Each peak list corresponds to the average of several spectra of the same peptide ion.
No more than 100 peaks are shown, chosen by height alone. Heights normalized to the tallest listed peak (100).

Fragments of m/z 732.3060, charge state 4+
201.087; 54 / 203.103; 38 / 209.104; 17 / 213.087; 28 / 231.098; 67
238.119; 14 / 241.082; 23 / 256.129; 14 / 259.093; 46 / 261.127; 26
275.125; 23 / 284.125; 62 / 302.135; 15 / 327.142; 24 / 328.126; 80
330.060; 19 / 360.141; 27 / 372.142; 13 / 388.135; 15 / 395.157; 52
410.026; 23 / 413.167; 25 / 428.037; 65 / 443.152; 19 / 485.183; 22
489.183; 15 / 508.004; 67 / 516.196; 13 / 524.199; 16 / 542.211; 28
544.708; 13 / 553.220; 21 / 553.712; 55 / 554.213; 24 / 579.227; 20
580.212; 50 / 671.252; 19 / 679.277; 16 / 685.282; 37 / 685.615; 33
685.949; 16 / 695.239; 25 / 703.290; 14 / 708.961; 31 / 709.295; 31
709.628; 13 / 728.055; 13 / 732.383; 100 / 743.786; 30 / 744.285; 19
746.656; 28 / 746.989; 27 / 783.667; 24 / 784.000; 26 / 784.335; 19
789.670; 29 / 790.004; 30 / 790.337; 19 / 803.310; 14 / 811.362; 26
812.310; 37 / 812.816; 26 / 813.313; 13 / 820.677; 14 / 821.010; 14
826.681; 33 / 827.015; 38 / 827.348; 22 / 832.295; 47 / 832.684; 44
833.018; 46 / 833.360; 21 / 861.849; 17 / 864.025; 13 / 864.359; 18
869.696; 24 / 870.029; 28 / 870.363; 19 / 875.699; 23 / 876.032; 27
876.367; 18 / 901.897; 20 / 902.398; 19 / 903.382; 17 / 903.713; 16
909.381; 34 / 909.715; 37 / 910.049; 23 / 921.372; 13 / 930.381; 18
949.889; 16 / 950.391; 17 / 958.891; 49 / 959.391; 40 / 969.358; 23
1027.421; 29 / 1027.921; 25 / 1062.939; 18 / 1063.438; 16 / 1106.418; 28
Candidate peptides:
#1 EATEEELAHGHVHGAHDHHHDHDHDG (99%)
Monoisotopic mass: 2925.1948 Da | Explained intensity: 69% | Backbone bonds with an ion: 19 of 25 | Species: Escherichia coli | Order not shown by the fragments: E1-A2, G14-D17, H24-G26
Peak assignments: y3 +HDG 328.126; y4 +D 443.152; y5 +H 580.212; y6 +D 695.239; y7 +H 832.295; y8 +H 969.358; y8++ 485.183; y9 +H 1106.418; y9++ 553.712; y13++ 743.786; y14++ +H 812.310; y15++ +V 861.849; y16++ +H 930.381; y17++ +G 958.891; y18++ +H 1027.421; y18+++ 685.282; y19++ +A 1062.939; y19+++ 708.961; y20+++ +L 746.656; y21+++ +E 789.670; y22+++ +E 832.684; y23+++ +E 875.699; y24+++ +T 909.381; b2 +EA 201.087; b3 +T 302.135; y9-H2O++ 544.708; y14-H2O++ 803.310; y16-H2O++ 921.372; y17-H2O++ 949.889; b3-H2O 284.125; b4-H2O 413.167; b5-H2O 542.211; b6-H2O 671.252; b17-H2O++ 901.897; precursor-NH3++++ 728.055; int(TE-CO) 203.103; int(AH) 209.104; int(TE-H2O) 213.087; int(TE) 231.098; int(EE-H2O) 241.082; int(EE) 259.093; int(HH) 275.125; int(TEE) 360.141; int(EEE) 388.135; int(TEEE) 489.183; y9++ M+1 554.213; y18+++ M+1 685.615; y18+++ M+2 685.949; y19+++ M+1 709.295; y19+++ M+2 709.628; y13++ M+1 744.285; y20+++ M+1 746.989; y21+++ M+1 790.004; y21+++ M+2 790.337; y14++ M+1 812.816; y14++ M+2 813.313; y22+++ M+1 833.018; y22+++ M+2 833.360; y23+++ M+1 876.032; y23+++ M+2 876.367; b17-H2O++ M+1 902.398; y24+++ M+1 909.715; y24+++ M+2 910.049; y17-H2O++ M+1 950.391; y17++ M+1 959.391; y18++ M+1 1027.921; y19++ M+1 1063.438

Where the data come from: The sample was sourced from Escherichia coli. How were the ions fragmented? By HCD.